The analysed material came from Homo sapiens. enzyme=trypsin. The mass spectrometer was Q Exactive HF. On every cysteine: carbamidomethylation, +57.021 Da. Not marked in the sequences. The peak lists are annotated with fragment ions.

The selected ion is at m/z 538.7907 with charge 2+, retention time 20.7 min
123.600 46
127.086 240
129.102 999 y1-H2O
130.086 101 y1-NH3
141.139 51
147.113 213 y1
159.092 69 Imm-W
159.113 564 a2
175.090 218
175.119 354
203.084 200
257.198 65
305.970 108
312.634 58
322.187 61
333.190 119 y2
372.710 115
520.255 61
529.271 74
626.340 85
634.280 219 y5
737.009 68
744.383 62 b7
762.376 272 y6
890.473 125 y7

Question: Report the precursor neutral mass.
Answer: Take the m/z, subtract 1.00728, multiply what remains by 2, and you get 1075.567 Da.

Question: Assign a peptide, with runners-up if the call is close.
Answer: SVKKDGEWK
Chance of being right: 99%

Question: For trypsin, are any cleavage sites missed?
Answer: It contains 2, located after K3 and K4.